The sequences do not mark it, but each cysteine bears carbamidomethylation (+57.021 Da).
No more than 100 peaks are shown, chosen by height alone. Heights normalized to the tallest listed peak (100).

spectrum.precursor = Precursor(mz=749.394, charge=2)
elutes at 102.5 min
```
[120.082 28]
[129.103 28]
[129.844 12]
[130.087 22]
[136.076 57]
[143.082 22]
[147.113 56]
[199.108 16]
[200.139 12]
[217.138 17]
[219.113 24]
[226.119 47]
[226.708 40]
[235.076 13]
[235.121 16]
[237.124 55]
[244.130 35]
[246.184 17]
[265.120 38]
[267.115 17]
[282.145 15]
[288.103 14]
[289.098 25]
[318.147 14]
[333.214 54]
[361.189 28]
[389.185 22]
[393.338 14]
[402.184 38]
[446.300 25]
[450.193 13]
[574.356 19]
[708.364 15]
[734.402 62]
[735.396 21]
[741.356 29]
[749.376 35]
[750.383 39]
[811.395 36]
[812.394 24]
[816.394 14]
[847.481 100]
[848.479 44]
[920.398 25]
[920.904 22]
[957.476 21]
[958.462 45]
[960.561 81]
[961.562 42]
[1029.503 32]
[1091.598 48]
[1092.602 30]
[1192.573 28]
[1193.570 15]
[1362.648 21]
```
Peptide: AATYMIICQISVK
Conf.: very strong
Modifications: only the fixed ones | Molecular formula: C66H112N16O19S2 | Matched intensity: 54% | Cleavages seen: 10 of 12 | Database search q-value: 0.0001 | Organism: Homo sapiens | Order taken from the database: I7-C8
Matched peaks:
| m/z | ion |
|---|---|
| 129.103 | y1-H2O |
| 130.087 | y1-NH3 |
| 136.076 | immonium Y |
| 143.082 | b2 |
| 147.113 | y1 |
| 226.119 | b3-H2O |
| 237.124 | internal TY-CO |
| 244.130 | b3 |
| 246.184 | y2 |
| 265.120 | internal TY |
| 289.098 | internal CQ |
| 333.214 | y3 |
| 389.185 | b4-H2O |
| 402.184 | internal ICQ |
| 446.300 | y4 |
| 574.356 | y5 |
| 847.481 | y7 |
| 848.479 | y7 isotope |
| 960.561 | y8 |
| 961.562 | y8 isotope |
| 1091.598 | y9 |
| 1092.602 | y9 isotope |

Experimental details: This one is from Homo sapiens. Digest: trypsin. How were the spectra acquired? On Orbitrap Exploris 480, using HCD.